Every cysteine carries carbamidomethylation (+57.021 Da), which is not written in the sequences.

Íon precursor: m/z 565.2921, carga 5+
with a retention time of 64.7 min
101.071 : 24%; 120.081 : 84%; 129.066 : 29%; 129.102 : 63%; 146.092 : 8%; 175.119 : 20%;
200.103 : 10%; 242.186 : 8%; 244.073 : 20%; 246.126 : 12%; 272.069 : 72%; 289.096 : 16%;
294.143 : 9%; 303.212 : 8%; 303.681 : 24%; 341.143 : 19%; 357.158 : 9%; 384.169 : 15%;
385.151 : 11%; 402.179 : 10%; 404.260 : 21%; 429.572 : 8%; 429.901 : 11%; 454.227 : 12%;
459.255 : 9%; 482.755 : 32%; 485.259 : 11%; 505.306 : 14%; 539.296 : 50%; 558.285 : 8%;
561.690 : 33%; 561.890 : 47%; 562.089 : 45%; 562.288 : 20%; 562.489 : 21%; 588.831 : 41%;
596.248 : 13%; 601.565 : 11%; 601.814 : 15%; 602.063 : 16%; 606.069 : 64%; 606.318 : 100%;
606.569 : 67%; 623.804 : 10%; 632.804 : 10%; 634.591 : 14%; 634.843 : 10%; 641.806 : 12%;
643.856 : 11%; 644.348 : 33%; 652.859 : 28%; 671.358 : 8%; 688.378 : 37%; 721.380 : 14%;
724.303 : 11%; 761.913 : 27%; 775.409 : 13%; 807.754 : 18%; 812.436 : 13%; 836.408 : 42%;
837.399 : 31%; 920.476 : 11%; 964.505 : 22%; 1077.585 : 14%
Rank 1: QCLPDQLKDTTFAQVLKDDTTTKR [very high]
Mods: only the fixed ones; Formula: C120H200N34O42S; Mass error: -1.4 ppm; Bonds covered: 18 of 23; Protein match: CCR4-NOT transcription complex subunit 9 (CNOT9, Q92600); Protein positions: 251-274; Species: Homo sapiens
Peaks accounted for:
120.081,Imm-F
272.069,b2-NH3
539.296,y9^2
561.890,precursor-NH3^5
562.089,precursor-NH3^5 iso1
836.408,y7
588.831,y10^2
688.378,y12^2
644.348,y11-NH3^2
561.690,precursor-H2O^5
482.755,y8^2
652.859,y11^2
761.913,y13^2
101.071,a1
303.681,y5^2
964.505,y8
562.489,precursor-NH3^5 iso3
404.260,y3
562.288,precursor-NH3^5 iso2
175.119,y1
341.143,PDQ internal
807.754,y21^3
289.096,b2
384.169,b3-H2O
1077.585,y9
721.380,y6
505.306,y4
775.409,y20^3
596.248,b5-H2O
812.436,y14^2
641.806,b11-H2O^2
454.227,LPDQ internal
385.151,b3-NH3
920.476,y16^2
724.303,b6-H2O
643.856,y11-H2O^2
402.179,b3
200.103,AQ internal
459.255,y12^3
242.186,LK internal
303.212,y2

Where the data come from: The sample is from Homo sapiens. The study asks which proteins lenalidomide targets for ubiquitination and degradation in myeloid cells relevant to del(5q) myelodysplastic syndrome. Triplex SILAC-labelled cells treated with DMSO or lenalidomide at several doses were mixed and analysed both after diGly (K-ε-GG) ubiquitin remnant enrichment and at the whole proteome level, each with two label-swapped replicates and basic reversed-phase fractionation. Sample conditions: extract: whole proteome; method: triplex SILAC (light/medium/heavy), basic reversed-phase fractionation, Q Exactive; silac mix: light lenalidomide 1 uM, medium lenalidomide 10 uM, heavy DMSO; fraction: 12. Digestion enzyme: trypsin. Fragmentation was done with HCD.